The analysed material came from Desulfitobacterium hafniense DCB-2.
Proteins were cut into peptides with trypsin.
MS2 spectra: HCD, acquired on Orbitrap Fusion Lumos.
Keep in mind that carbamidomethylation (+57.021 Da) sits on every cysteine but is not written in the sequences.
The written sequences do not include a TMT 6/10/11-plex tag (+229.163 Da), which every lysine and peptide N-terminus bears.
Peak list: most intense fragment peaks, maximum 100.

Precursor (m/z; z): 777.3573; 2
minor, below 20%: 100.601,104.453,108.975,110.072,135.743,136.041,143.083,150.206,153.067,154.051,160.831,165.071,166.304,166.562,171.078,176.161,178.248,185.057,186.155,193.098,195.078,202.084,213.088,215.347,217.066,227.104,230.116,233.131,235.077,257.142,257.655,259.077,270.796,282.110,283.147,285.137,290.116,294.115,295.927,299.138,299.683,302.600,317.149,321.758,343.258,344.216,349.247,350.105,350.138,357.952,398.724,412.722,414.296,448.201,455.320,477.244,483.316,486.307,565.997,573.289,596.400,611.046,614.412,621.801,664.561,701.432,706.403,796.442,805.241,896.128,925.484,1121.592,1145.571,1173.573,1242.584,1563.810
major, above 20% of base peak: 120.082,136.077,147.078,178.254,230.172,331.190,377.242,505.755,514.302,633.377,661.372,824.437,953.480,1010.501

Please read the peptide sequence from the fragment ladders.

Precursor at m/z 777.3573 and 2+, hence neutral mass 1552.700 Da.

The b ladder begins at 1.007 (a proton) and is read from the N-terminus:
b1 377.242: +376.235 = F with the terminal +229.16
b2 514.302: +137.060 = H
b3 661.372: +147.070 = F
b4 824.437: +163.065 = Y
b5 953.480: +129.043 = E
b6 1010.501: +57.021 = G
b7 1173.573: +163.072 = Y
MH+ - H2O - last b ion: 362.12 = a stretch that the mass alone does not identify

Putting the steps together: FHFYEGY[362.12 Da]. This is not a full sequence.

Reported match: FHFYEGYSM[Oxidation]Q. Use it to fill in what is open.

- SM[Oxidation]Q: calculated 362.126, observed 362.12
Its calculated mass is 1552.686 Da, and the precursor gives 1552.700.

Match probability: 99%
Labelled peaks: immonium H at 110.072; immonium F at 120.082; immonium Y at 136.077; y1 at 147.078; SM[Oxidation]-H2O internal at 217.066; y2-CH4SO at 230.116; intact tag at 230.172; SM[Oxidation] internal at 235.077; HF-CO internal at 257.142; HF internal at 285.137; y2 at 294.115; y3-CH4SO at 317.149; a1 at 349.247; YEG internal at 350.138; b1 at 377.242; HFY internal at 448.201; b5++ at 477.244; a2 at 486.307; b6++ at 505.755; b2 at 514.302; b8-H2O++ at 621.801; a3 at 633.377; b3 at 661.372; a4 at 796.442; b4 at 824.437; a5 at 925.484; b5 at 953.480; b6 at 1010.501; a7 at 1145.571; b7 at 1173.573; b8-H2O at 1242.584